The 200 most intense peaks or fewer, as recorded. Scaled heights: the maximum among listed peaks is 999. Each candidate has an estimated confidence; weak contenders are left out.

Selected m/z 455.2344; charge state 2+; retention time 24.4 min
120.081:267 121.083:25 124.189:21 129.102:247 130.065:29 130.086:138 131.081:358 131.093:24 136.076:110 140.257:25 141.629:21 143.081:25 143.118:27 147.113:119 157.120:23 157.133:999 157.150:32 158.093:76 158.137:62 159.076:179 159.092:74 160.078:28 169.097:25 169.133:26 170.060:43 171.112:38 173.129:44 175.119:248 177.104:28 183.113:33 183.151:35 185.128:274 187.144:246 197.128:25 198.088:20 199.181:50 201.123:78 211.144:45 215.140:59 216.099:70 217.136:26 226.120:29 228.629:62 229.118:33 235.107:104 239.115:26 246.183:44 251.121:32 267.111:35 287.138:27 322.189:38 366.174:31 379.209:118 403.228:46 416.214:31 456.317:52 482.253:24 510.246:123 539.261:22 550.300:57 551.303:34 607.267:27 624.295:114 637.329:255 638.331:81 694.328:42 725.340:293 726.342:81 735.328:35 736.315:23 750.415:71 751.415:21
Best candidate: ALTNMGFR
Confidence: high, 99%
Modifications: none
Calculated monoisotopic mass: 908.4538 Da
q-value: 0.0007
From protein: EF-hand domain-containing protein (RCJMB04_3f15, Q5ZM28)
Precursor neutral mass: 908.454 Da
Peak annotations:
120.081,imm(F)
121.083,imm(F) iso1
157.133,a2
158.093,y1-NH3
158.137,a2 iso1
175.119,y1
185.128,b2
187.144,internal LT-CO
197.128,internal LT-H2O
198.088,internal TN-H2O
215.140,internal LT
216.099,internal TN
322.189,y2
379.209,y3
510.246,y4
607.267,y5-NH3
624.295,y5
725.340,y6
726.342,y6 iso1
Looks chimeric with: SAISFVER/2 at m/z 454.75, with b2 159.076, y3 403.228, y4 550.300, y5 637.329, y6 750.415

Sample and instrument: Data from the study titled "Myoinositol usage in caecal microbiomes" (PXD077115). Sample organism: Gallus gallus. Conditions of this sample: material: enrichment culture cell pellet from caecal digesta; treatment: 13C-labelled myo-inositol, 1 mM; dose: 1 mM; time: 8 hour incubation; medium: anaerobic minimal medium, 39 °C. Proteins were proteolysed with trypsin. Acquisition: HCD on Q Exactive HF.